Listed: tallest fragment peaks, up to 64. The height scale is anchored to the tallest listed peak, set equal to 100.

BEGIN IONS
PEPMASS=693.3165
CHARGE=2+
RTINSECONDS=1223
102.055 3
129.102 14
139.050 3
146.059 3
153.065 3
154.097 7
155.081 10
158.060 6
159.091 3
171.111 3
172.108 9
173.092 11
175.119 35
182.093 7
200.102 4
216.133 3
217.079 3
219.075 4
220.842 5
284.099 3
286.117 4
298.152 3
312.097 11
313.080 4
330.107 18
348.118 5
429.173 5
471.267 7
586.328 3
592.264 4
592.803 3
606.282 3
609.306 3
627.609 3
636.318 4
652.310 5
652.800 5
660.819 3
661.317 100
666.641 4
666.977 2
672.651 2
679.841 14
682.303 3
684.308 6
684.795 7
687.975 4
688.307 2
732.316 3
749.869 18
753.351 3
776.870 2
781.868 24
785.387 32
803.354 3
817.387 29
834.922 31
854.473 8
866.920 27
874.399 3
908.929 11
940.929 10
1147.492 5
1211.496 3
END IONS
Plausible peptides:
- WKEM(ox)ADRYDR (0.60)
Neutral mass: 1384.618 Da
Explained peaks: {"175.12": "y1", "609.31": "y4", "1211.50": "b9", "298.15": "b2-NH3", "661.32": "prec-CH4SO(2+)", "684.31": "prec-H2O(2+)", "684.80": "prec-NH3(2+)", "102.06": "immonium E", "159.09": "immonium W"}

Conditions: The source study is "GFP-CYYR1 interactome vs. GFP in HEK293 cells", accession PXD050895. The sample was obtained from Homo sapiens. The sample: strain: HEK293; material: cell lysate; extract: GFP-Trap affinity pull-down. Proteins were digested with trypsin. The instrument in this experiment was Q Exactive HF-X; ions were fragmented by HCD.